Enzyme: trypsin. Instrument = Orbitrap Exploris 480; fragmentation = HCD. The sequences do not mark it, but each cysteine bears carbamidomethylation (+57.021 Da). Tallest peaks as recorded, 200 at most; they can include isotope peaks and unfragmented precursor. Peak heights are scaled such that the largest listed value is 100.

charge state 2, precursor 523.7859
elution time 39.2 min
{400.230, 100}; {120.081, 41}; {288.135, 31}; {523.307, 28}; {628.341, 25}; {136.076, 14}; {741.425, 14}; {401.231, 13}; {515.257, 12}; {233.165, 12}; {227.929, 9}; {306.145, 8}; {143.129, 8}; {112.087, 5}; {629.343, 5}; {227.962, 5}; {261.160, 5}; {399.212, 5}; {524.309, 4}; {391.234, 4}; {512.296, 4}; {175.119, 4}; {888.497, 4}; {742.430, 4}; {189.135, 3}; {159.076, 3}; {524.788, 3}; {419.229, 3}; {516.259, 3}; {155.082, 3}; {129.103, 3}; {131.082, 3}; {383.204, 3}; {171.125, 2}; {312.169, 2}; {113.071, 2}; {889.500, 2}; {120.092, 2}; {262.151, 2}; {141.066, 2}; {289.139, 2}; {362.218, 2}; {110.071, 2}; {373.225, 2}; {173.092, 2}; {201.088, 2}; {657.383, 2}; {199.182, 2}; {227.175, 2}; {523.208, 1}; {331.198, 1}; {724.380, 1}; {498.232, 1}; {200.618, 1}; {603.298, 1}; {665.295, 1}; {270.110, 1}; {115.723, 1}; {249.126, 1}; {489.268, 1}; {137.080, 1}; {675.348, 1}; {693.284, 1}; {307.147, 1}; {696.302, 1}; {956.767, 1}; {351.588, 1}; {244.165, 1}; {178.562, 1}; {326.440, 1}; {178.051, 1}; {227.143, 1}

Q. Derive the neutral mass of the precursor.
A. Taking the proton mass 1.00728 off the m/z and then multiplying by 2 gives 1045.557 Da.

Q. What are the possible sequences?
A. {"SAFLQ[Deamidated]VQPR": 0.95}

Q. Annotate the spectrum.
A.
112.09,immonium R-NH3
120.08,immonium F
131.08,a2
141.07,b2-H2O
159.08,b2
175.12,y1
233.17,int. FL-CO
261.16,int. FL
288.14,b3-H2O
289.14,b3-H2O isotope
306.15,b3
307.15,b3 isotope
383.20,y3-NH3
391.23,a4
400.23,y3
401.23,y3 isotope
419.23,b4
489.27,int. FLQ[Deamidated]V
628.34,y5
629.34,y5 isotope
741.43,y6
742.43,y6 isotope
888.50,y7
889.50,y7 isotope

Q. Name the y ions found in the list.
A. y1, y3, y5, y6 and y7.

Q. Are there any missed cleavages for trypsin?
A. There are none.

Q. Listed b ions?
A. b2, b3 and b4.